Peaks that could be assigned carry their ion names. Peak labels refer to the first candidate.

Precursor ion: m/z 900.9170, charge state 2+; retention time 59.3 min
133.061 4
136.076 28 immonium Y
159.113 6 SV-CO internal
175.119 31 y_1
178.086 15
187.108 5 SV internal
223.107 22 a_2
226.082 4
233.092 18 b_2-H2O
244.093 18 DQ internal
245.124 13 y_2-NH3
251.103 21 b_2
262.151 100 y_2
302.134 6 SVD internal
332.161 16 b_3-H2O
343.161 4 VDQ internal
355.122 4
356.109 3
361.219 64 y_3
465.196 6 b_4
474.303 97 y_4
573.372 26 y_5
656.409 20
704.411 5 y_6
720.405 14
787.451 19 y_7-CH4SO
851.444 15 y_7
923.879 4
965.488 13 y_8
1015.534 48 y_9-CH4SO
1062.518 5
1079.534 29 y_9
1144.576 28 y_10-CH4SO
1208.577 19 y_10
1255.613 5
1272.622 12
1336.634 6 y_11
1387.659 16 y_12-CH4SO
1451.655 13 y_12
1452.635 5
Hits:
1) YSVDQENNM(+15.99)MVLVSR: 0.60
2) YSVDQENNMM(+15.99)VLVSR: 0.40
Too few site-determining ions to place the modification firmly.
Protein match: StAR-related lipid transfer protein 7, mitochondrial (STARD7, Q9NQZ5)
Organism: Homo sapiens

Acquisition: Source organism: Homo sapiens. Enzymatic digestion was performed using trypsin. Fragmentation by HCD.